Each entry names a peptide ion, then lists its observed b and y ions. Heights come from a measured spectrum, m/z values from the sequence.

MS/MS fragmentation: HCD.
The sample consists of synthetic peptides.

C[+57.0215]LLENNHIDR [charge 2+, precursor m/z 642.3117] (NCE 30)
175.119	34	y1
274.122	75	b2
290.146	8	y2
387.206	29	b3
403.230	16	y3
505.754	34	y8++
540.289	14	y4
562.296	12	y9++
654.332	15	y5
768.375	41	y6
881.393	7	b7
897.417	71	y7
994.477	5	b8
1010.501	100	y8

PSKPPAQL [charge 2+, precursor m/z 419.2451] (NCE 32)
132.102	19	y1
185.092	7	b2
254.150	4	b5++
260.160	5	y2
289.668	8	b6++
313.187	11	b3
331.198	3	y3
353.698	4	b7++
410.240	6	b4
428.250	9	y4
507.293	2	b5
525.303	100	y5
578.330	11	b6
653.398	14	y6
706.388	6	b7
740.430	35	y7

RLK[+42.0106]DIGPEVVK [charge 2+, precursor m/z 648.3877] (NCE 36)
147.113	27	y1
246.181	21	y2
345.250	6	y3
363.219	6	b6++
411.745	6	b7++
440.298	3	b3
476.267	5	b8++
525.801	1	b9++
555.325	27	b4
571.345	2	y5
628.366	2	y6
668.409	17	b5
725.430	51	b6
741.451	4	y7
822.483	3	b7
856.477	1	y8
951.526	100	b8
1050.594	32	b9
1149.663	11	b10

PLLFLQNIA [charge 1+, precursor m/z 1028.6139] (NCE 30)
203.139	2	y2
211.144	73	b2
317.182	3	y3
324.228	100	b3
445.241	3	y4
471.297	78	b4
558.325	2	y5
584.381	33	b5
712.439	29	b6
826.482	24	b7
939.566	12	b8

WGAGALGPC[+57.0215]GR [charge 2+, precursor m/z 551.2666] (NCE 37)
175.119	11	y1
232.140	7	y2
244.108	38	b2
273.626	2	y5++
315.145	8	b3
330.168	1	y6++
372.167	3	b4
392.171	3	y3
443.204	5	b5
489.224	29	y4
546.245	100	y5
556.288	2	b6
659.329	51	y6
730.366	18	y7
787.388	52	y8
858.425	32	y9
915.447	69	y10

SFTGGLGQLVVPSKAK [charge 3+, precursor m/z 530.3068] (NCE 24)
235.108	20	b2
265.668	3	y5++
315.203	2	y6++
336.155	4	b3
513.819	3	y10++
530.330	59	y5
570.361	2	y11++
598.872	6	y12++
627.382	26	y13++
629.398	15	y6
677.906	100	y14++
728.466	9	y7
748.362	1	b8
751.440	1	y15++
841.551	4	y8
861.446	1	b9
1026.631	2	y10

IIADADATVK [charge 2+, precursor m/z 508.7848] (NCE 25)
227.175	29	b2
298.213	3	b3
418.266	2	y4
452.243	3	y9++
533.293	1	y5
604.330	5	y6
719.357	11	y7
790.394	100	y8
903.478	9	y9

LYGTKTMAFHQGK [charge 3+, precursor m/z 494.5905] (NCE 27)
147.113	2	y1
204.134	4	y2
235.130	2	y4++
277.155	10	b2
308.664	2	y5++
332.193	5	y3
469.252	8	y4
524.274	7	y9++
574.798	4	y10++
603.308	100	y11++
616.320	8	y5
664.366	1	b6
684.840	67	y12++
687.357	9	y6
818.398	6	y7
866.444	2	b8
919.445	11	y8

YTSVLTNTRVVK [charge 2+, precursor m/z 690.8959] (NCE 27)
147.113	36	y1
246.181	20	y2
265.118	36	b2
345.250	4	y3
352.150	12	b3
451.219	16	b4
465.790	8	y8++
501.351	4	y4
515.324	20	y9++
518.775	8	b9++
558.840	76	y10++
564.303	8	b5
568.309	12	b10++
602.398	12	y5
609.364	40	y11++
617.843	4	b11++
716.441	24	y6
817.489	96	y7
930.573	100	y8
1029.641	24	y9
1036.542	8	b9
1116.674	64	y10
1135.611	20	b10
1217.721	8	y11
1234.679	32	b11

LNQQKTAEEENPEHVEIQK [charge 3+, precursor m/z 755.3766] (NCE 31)
147.113	33	y1
275.171	20	y2
377.216	15	y6++
388.255	19	y3
490.264	75	y8++
517.298	27	y4
547.285	38	y9++
611.807	11	y10++
612.346	23	b5
616.366	29	y5
676.328	14	y11++
740.849	23	y12++
753.425	34	y6
776.368	47	y13++
826.892	96	y14++
882.468	21	y7
938.937	25	b16++
979.521	100	y8
995.479	18	b17++
1042.516	12	b9
1059.509	15	b18++
1093.564	22	y9
1171.559	11	b10
1222.606	9	y10
1551.729	8	y13

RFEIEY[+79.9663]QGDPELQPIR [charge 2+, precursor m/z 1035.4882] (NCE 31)
175.119	6	y1
304.177	3	b2
385.256	9	y3
433.219	6	b3
513.314	3	y4
546.303	4	b4
626.398	7	y5
675.346	5	b5
852.494	100	y7
918.376	2	b6
1024.542	2	y9
1046.434	2	b7
1103.456	2	b8
1218.483	72	b9
1444.578	2	b11
1524.673	2	y12
1557.662	2	b12
1637.757	1	y13
1685.721	4	b13

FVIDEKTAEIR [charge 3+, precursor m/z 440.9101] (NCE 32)
175.119	35	y1
247.144	32	b2
288.203	57	y2
359.216	18	y6++
360.228	1	b3
417.246	14	y3
423.738	34	y7++
475.255	2	b4
481.251	67	y8++
488.283	39	y4
537.793	94	y9++
587.327	23	y10++
589.330	100	y5
717.425	25	y6
846.468	17	y7
961.495	25	y8

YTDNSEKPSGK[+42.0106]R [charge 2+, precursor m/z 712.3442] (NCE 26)
175.119	8	y1
265.118	7	b2
380.145	5	b3
402.246	3	y3
465.754	1	y8++
489.278	3	y4
494.188	6	b4
522.775	39	y9++
580.289	36	y10++
581.220	6	b5
586.331	100	y5
630.813	24	y11++
710.263	13	b6
714.426	30	y6
838.358	13	b7
843.468	13	y7
930.500	13	y8
1044.543	6	y9
1159.570	9	y10
1249.570	4	b11

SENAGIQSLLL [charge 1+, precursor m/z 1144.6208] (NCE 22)
402.162	2	b4
459.183	2	b5
572.267	16	b6
573.361	27	y5
686.445	4	y6
700.326	22	b7
743.466	3	y7
787.358	21	b8
814.503	6	y8
900.442	62	b9
928.546	7	y9
1013.526	100	b10